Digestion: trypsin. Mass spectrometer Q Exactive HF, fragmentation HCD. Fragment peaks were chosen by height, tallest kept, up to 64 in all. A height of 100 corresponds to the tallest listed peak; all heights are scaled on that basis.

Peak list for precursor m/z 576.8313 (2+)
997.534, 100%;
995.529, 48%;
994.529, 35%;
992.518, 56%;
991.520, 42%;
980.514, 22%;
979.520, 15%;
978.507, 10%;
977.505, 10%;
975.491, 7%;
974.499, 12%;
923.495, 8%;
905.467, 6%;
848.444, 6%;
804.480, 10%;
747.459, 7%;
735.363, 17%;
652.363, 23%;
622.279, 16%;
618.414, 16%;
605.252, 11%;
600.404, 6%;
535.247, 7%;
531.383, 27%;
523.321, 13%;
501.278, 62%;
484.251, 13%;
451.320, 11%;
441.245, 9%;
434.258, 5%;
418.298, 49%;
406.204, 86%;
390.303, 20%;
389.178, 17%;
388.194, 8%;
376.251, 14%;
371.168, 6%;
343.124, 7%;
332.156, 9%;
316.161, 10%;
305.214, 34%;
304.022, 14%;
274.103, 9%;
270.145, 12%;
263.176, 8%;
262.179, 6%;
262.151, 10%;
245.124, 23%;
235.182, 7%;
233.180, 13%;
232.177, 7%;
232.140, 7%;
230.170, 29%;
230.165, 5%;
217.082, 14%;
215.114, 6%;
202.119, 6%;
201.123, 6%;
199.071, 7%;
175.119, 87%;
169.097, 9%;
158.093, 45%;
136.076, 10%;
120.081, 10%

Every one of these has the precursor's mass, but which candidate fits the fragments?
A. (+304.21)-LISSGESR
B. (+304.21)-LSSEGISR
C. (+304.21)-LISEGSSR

Select C ((+304.21)-LISEGSSR).

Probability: 99%
Peaks accounted for:
175.119 y1
262.151 y2
406.204 y4
535.247 y5
622.279 y6
735.363 y7
418.298 b1
531.383 b2
618.414 b3
747.459 b4
804.480 b5
158.093 y1-NH3
245.124 y2-NH3
332.156 y3-NH3
388.194 y4-H2O
389.178 y4-NH3
605.252 y6-NH3
600.404 b3-H2O
390.303 a1
274.103 int(SEG)
305.214 tag ion